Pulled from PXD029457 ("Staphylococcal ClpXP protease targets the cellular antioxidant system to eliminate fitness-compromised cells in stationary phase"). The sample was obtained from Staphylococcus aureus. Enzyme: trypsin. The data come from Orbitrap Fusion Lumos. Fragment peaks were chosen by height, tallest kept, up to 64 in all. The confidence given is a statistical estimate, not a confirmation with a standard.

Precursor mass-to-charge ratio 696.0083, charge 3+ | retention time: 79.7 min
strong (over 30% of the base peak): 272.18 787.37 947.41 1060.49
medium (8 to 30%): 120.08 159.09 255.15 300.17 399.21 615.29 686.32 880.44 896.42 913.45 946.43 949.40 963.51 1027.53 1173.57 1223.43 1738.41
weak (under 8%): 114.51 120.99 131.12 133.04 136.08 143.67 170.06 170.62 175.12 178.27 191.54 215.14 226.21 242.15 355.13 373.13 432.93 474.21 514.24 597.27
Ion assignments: 175.12 y1 | 399.21 y3 | 514.24 y4 | 615.29 y5 | 686.32 y6 | 787.37 y7 | 947.41 y8 | 474.21 y8^2 | 1060.49 y9 | 1173.57 y10 | 300.17 b2 | 913.45 b7 | 896.42 b7-NH3 | 272.18 a2 | 242.15 internal-IQ | 355.13 internal-ENE-H2O | 373.13 internal-ENE | 133.04 C(cam) immonium | 159.09 W immonium
Proposed peptide: WLIQENELIC(+57.02)TATDSHR
Confidence: 99%
Elemental formula: C89H140N26O30S; Theoretical neutral mass: 2084.9949 Da; Error: +3.9 ppm; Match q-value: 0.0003; Source protein: Beta sliding clamp (dnaN, P0A024); Protein's organism: Staphylococcus aureus; Cleavage: one end was not made by the enzyme; Stretches of unproven order: W1-L2, I3-E7, S15-H16